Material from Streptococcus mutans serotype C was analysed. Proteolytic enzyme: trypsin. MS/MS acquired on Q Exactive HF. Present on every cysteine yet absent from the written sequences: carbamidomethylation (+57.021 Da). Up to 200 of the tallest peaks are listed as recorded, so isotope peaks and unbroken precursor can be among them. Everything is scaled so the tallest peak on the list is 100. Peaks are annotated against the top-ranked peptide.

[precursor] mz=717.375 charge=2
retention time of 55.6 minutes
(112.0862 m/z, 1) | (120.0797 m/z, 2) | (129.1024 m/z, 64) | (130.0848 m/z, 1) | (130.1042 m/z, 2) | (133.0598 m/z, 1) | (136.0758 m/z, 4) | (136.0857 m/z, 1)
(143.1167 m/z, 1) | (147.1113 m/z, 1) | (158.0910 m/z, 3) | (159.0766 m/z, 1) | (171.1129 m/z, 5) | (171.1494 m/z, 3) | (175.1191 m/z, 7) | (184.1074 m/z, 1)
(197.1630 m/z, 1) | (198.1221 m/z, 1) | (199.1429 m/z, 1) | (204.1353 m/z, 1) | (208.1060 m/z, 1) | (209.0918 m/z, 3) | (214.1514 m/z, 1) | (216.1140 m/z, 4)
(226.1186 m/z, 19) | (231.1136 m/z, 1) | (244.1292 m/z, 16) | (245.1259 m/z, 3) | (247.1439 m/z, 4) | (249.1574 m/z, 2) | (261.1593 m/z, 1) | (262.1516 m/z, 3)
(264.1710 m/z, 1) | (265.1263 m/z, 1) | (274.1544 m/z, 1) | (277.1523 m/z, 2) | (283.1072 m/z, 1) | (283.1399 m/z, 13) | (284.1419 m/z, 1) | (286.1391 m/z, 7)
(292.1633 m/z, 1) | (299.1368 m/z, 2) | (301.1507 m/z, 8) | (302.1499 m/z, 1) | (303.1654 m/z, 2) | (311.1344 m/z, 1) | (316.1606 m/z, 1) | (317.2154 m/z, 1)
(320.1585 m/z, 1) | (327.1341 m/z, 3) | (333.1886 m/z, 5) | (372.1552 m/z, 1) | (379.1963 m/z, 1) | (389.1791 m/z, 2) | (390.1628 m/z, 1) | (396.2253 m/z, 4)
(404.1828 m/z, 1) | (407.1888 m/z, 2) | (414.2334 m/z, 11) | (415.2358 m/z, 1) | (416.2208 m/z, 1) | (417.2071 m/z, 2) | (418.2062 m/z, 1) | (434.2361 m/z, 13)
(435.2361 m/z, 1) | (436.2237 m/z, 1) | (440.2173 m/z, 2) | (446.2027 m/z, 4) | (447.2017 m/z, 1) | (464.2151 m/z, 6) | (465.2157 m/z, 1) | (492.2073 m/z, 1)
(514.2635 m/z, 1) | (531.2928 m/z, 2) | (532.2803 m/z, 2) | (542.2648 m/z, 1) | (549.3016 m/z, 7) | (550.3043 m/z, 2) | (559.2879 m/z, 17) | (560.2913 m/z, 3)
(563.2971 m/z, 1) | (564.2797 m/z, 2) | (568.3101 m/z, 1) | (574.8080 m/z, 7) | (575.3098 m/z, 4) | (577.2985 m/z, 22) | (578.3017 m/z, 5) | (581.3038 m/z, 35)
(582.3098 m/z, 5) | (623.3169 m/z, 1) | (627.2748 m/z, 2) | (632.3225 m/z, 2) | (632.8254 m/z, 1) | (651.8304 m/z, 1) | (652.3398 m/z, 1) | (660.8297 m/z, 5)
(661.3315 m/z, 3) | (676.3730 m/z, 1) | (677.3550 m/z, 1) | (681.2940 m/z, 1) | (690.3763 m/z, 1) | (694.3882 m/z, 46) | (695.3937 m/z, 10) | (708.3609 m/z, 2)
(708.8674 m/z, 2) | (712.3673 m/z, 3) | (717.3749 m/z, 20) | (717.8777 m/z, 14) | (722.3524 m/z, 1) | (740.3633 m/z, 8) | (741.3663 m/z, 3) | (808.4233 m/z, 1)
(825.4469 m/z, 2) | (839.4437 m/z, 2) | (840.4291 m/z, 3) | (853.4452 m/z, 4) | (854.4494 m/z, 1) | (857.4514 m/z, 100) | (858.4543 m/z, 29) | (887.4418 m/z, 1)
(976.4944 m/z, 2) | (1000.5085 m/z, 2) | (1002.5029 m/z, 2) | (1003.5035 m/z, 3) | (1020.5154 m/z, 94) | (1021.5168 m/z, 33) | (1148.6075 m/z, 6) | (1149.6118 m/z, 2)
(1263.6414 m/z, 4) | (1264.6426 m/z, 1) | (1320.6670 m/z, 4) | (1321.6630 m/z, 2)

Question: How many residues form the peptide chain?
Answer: 12 residues.

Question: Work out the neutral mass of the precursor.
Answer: The m/z less the proton mass (1.00728), all multiplied by 2, is 1432.735 Da.

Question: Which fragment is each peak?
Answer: {"175.12": "y1+", "262.15": "y2+", "333.19": "y3+", "434.24": "y4+", "581.30": "y5+", "694.39": "y6+", "857.45": "y7+", "1020.52": "y8+", "1148.61": "y9+", "574.81": "y9++", "1263.64": "y10+", "632.32": "y10++", "1320.67": "y11+", "660.83": "y11++", "171.11": "b2+", "286.14": "b3+", "414.23": "b4+", "577.30": "b5+", "740.36": "b6+", "853.45": "b7+", "1000.51": "b8+", "158.09": "y1-NH3+", "245.13": "y2-NH3+", "316.16": "y3-NH3+", "416.22": "y4-H2O+", "417.21": "y4-NH3+", "563.30": "y5-H2O+", "564.28": "y5-NH3+", "676.37": "y6-H2O+", "839.44": "y7-H2O+", "840.43": "y7-NH3+", "1002.50": "y8-H2O+", "623.32": "y10-H2O++", "651.83": "y11-H2O++", "396.23": "b4-H2O+", "559.29": "b5-H2O+", "722.35": "b6-H2O+", "143.12": "a2+", "549.30": "a5+", "712.37": "a6+", "825.45": "a7+", "708.87": "parent-NH3++", "717.37": "parent++", "159.08": "int. AS", "244.13": "int. DK", "249.16": "int. YL-CO", "261.16": "int. LF", "264.17": "int. KY-CO", "277.15": "int. YL", "292.16": "int. KY", "299.14": "int. YY-CO", "301.15": "int. GDK", "302.15": "int. FTA-H2O", "320.16": "int. FTA", "327.13": "int. YY", "440.22": "int. YYL", "464.22": "int. GDKY", "568.31": "int. KYYL", "112.09": "R-NH3 immonium", "120.08": "F immonium", "136.08": "Y immonium", "415.24": "b4+ iso1", "418.21": "y4-NH3+ iso1", "435.24": "y4+ iso1", "465.22": "int. GDKY iso1", "550.30": "a5+ iso1", "560.29": "b5-H2O+ iso1", "575.31": "y9++ iso1", "578.30": "b5+ iso1", "582.31": "y5+ iso1", "632.83": "y10++ iso1", "661.33": "y11++ iso1", "695.39": "y6+ iso1", "717.88": "parent++ iso1", "741.37": "b6+ iso1", "854.45": "b7+ iso1", "858.45": "y7+ iso1", "1003.50": "y8-H2O+ iso1", "1021.52": "y8+ iso1", "1149.61": "y9+ iso1", "1264.64": "y10+ iso1", "1321.66": "y11+ iso1"}

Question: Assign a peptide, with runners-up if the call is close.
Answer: LGDKYYLFTASR (prob. 0.99)

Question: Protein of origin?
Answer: Levansucrase (ftf, P11701), residues 506 to 517.

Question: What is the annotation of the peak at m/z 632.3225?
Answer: Ion y10++ is the peak at m/z 632.3225: the last 10 residues (DKYYLFTASR), charge 2+.

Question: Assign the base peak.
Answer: The m/z 857.4514 peak is y7+, meaning the last 7 residues (YLFTASR), charge 1+.